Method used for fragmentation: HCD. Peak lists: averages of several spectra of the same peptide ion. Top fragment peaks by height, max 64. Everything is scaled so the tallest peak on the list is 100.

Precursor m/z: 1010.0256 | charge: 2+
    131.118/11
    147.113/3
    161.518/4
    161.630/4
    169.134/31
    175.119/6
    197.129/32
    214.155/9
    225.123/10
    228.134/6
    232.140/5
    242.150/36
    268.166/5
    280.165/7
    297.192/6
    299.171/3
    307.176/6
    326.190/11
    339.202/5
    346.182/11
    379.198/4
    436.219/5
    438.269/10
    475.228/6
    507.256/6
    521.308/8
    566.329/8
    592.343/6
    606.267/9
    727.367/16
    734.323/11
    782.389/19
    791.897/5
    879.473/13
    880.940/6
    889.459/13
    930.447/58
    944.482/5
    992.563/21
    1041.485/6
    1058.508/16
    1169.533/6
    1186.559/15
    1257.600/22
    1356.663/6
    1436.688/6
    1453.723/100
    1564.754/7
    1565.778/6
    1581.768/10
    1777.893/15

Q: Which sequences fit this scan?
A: IQPVQPVAQQPVQMENGR - firm, 99%

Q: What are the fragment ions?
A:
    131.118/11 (n/a)
    147.113/3 (n/a)
    161.518/4 (n/a)
    161.630/4 (n/a)
    169.134/31 (internal PV-CO)
    175.119/6 (y_1+)
    197.129/32 (internal PV)
    214.155/9 (a_2+)
    225.123/10 (b_2-NH3+)
    228.134/6 (internal VQ)
    232.140/5 (y_2+)
    242.150/36 (b_2+)
    268.166/5 (internal PVA)
    280.165/7 (n/a)
    297.192/6 (n/a)
    299.171/3 (internal VAQ)
    307.176/6 (n/a)
    326.190/11 (n/a)
    339.202/5 (b_3+)
    346.182/11 (y_3+)
    379.198/4 (n/a)
    436.219/5 (n/a)
    438.269/10 (b_4+)
    475.228/6 (y_4+)
    507.256/6 (n/a)
    521.308/8 (internal PVQPV)
    566.329/8 (b_5+)
    592.343/6 (internal PVQPVA)
    606.267/9 (y_5+)
    727.367/16 (y_13++)
    734.323/11 (y_6+)
    782.389/19 (y_14-H2O++)
    791.897/5 (n/a)
    879.473/13 (n/a)
    880.940/6 (y_16-NH3++)
    889.459/13 (y_16++)
    930.447/58 (y_8+)
    944.482/5 (y_17-H2O++)
    992.563/21 (n/a)
    1041.485/6 (y_9-NH3+)
    1058.508/16 (y_9+)
    1169.533/6 (y_10-NH3+)
    1186.559/15 (y_10+)
    1257.600/22 (y_11+)
    1356.663/6 (y_12+)
    1436.688/6 (y_13-NH3+)
    1453.723/100 (y_13+)
    1564.754/7 (y_14-NH3+)
    1565.778/6 (y_14-NH3+ isotope)
    1581.768/10 (y_14+)
    1777.893/15 (y_16+)

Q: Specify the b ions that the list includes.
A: b2, b3, b4 and b5.